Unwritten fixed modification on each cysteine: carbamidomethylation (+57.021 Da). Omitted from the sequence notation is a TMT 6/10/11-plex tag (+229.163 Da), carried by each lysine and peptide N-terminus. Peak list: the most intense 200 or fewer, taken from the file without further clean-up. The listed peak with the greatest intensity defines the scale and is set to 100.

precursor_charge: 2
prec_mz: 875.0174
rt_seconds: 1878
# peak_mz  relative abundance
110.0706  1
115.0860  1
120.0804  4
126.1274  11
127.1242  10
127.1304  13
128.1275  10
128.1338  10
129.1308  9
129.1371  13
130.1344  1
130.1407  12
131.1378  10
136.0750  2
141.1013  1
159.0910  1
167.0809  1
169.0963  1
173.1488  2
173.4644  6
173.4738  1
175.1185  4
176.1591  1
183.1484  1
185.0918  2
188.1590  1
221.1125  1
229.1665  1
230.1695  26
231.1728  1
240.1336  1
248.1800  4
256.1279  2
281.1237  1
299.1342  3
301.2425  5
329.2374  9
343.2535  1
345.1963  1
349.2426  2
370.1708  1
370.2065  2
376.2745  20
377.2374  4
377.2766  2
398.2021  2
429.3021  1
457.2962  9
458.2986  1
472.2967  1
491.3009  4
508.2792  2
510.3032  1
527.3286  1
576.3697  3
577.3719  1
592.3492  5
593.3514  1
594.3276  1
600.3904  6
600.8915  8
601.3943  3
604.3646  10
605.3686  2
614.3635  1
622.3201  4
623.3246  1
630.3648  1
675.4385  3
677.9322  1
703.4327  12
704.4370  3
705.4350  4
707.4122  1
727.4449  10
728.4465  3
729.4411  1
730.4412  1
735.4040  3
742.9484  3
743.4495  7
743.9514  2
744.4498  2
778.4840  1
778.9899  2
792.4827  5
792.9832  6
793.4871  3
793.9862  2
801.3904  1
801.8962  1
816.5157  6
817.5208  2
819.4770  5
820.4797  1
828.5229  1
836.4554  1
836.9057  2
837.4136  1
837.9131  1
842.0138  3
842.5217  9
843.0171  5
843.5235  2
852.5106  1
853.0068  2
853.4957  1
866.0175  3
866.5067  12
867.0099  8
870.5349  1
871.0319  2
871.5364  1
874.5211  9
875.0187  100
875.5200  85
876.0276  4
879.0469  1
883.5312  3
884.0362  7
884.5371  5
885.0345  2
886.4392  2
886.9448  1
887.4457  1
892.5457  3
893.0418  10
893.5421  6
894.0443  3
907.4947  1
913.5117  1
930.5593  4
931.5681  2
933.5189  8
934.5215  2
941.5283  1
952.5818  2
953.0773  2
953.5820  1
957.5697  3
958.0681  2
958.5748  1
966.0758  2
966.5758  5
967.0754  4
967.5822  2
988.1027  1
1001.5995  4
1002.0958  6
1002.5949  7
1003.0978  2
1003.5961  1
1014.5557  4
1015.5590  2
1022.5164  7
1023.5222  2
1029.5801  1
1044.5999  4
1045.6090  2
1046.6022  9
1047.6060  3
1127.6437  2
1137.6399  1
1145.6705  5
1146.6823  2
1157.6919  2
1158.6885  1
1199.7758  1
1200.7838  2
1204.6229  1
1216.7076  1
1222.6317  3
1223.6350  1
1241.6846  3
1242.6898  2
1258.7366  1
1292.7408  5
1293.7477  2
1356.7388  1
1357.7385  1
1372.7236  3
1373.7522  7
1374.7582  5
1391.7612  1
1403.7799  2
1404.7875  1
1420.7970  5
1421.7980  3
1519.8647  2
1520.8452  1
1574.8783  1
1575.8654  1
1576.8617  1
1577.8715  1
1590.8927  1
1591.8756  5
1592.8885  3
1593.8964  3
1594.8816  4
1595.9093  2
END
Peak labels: 376.2745 = y1 +K, 491.3009 = y2 +D, 592.3492 = y3 +T, 705.4350 = y4 +L, 819.4770 = y5 +N, 933.5189 = y6 +N, 1046.6022 = y7 +L, 1145.6705 = y8 +V, 1292.7408 = y9 +F, 1420.7970 = y10 +Q, 329.2374 = b1 +V, 457.2962 = b2 +Q, 604.3646 = b3 +F, 703.4327 = b4 +V, 816.5157 = b5 +L, 930.5593 = b6 +N, 1044.5999 = b7 +N, 1157.6919 = b8 +L, 1258.7366 = b9 +T, 1373.7522 = b10 +D, 1029.5801 = y7-NH3, 1403.7799 = y10-NH3, 1356.7388 = b10-NH3, 301.2425 = a1, 429.3021 = a2, 576.3697 = a3, 675.4385 = a4, 866.0175 = p-H2O(2+), 866.5067 = p-NH3(2+), 875.0187 = p(2+), 120.0804 = imm(F), 230.1695 = tag ion, 126.1274 = reporter ion, 127.1242 = reporter ion, 127.1304 = reporter ion, 128.1275 = reporter ion, 128.1338 = reporter ion, 129.1308 = reporter ion, 129.1371 = reporter ion, 130.1344 = reporter ion, 130.1407 = reporter ion, 131.1378 = reporter ion, 231.1728 = tag ion 13C, 377.2766 = y1 13C, 458.2986 = b2 13C, 577.3719 = a3 13C, 593.3514 = y3 13C, 605.3686 = b3 13C, 704.4370 = b4 13C, 817.5208 = b5 13C, 820.4797 = y5 13C, 867.0099 = p-NH3(2+) 13C, 875.5200 = p(2+) 13C, 876.0276 = p(2+) 13C2, 931.5681 = b6 13C, 934.5215 = y6 13C, 1045.6090 = b7 13C, 1047.6060 = y7 13C, 1146.6823 = y8 13C, 1158.6885 = b8 13C, 1293.7477 = y9 13C, 1357.7385 = b10-NH3 13C, 1374.7582 = b10 13C, 1404.7875 = y10-NH3 13C, 1421.7980 = y10 13C
Top candidate: VQFVLNNLTDK, very high
Molecular formula: C74[13C]8H135N17[15N]2O22
Monoisotopic mass: 1748.0238 Da
Precursor mass error: -2.0 ppm
Explained intensity: 61%
Source protein: General negative regulator of transcription subunit 1 (CTHT_0042750, G0SAL9)
Position in protein: 932-942
Taxon: Chaetomium thermophilum
Measured neutral mass: 1748.020 Da

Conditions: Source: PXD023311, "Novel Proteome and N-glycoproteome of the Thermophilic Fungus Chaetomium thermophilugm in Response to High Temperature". Taxonomy: Thermochaetoides thermophila. Protein cleavage by trypsin. The fragmentation method was HCD, and the measurements were made on Q Exactive Plus.